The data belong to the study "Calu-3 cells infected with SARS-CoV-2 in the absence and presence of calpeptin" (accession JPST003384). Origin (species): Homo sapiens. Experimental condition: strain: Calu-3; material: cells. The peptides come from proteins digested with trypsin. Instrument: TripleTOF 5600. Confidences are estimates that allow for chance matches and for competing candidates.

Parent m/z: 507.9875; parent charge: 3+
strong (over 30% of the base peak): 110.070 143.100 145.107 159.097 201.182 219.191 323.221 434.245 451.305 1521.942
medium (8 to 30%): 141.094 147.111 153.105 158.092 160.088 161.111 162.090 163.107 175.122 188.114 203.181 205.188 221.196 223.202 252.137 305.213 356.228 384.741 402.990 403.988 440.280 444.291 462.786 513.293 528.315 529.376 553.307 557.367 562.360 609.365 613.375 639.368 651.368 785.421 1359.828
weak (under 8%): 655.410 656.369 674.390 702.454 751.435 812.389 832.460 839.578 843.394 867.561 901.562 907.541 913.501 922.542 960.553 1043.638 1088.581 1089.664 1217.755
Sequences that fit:
1) [iTRAQ8plex]-RIHGVGFK[iTRAQ8plex] [highly likely, 90%]
Chemical formula: C56[13C]14H116N20[15N]2O15 | Error: +0.4 ppm | Matched intensity: 19% | Bonds covered: 4 of 7 | From protein: Large ribosomal subunit protein eL31 (RPL31, P62899) | Location: 32-39 | Taxon: Homo sapiens | Stretches of unproven order: R1-H3, F7-K8
Annotated peaks: Imm-H = 110.070, tag ion = 305.213, b3++ = 356.228, b4++ = 384.741, b6++ = 462.786, b2-NH3 = 557.367, y3 = 655.410, b5 = 867.561, b6-NH3 = 907.541, prec = 1521.942